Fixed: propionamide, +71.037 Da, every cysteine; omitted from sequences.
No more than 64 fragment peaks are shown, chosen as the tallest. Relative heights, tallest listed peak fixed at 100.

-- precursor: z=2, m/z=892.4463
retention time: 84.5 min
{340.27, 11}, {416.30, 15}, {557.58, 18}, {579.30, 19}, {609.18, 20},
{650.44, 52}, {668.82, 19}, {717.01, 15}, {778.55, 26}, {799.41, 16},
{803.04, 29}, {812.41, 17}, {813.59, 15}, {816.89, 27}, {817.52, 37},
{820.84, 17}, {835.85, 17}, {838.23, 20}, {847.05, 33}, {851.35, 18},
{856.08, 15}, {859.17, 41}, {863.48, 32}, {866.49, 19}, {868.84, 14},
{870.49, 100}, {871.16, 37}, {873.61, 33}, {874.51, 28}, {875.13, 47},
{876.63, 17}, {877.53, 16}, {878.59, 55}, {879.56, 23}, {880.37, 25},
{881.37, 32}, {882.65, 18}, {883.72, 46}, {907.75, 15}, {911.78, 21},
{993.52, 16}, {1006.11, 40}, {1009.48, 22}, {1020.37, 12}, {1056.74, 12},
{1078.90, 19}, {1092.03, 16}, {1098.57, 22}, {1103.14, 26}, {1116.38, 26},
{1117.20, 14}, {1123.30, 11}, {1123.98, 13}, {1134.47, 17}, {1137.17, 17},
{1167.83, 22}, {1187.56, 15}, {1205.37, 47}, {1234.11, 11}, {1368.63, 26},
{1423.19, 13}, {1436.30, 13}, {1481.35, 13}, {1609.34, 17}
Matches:
#1 VSEM(+15.99)LSTLEGAAYIQR: 99%
Theoretical neutral mass: 1782.8822 Da
Precursor error: -2.3 ppm
Matched intensity: 22%
Bond coverage: 6 of 15
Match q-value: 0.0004
From protein: 2-oxoglutarate oxidoreductase (CPZ25_019425, A0A4V1GMI4)
Protein positions: 160-175
Protein's organism: Eubacterium maltosivorans
Observed mass: 1782.878 Da
Identified fragments: 416.30: y3+ | 579.30: y4+ | 650.44: y5+ | 778.55: y7+ | 799.41: y14++ | 883.72: parent-H2O++ | 1020.37: y9+ | 1116.38: b11-H2O+ | 1117.20: b11-H2O+ iso1 | 1134.47: b11+ | 1187.56: b12-H2O+ | 1205.37: b12+ | 1368.63: b13+

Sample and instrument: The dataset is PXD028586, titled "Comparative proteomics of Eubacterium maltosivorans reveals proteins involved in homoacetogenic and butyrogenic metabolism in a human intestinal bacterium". Biological source: Eubacterium maltosivorans. Recorded for this sample: material: cells; time: late exponential phase. Peptides were generated by digestion with trypsin. Spectra were acquired by CID fragmentation; the instrument was LTQ Orbitrap. Fragments were measured at unit resolution, so match them within 0.5 m/z.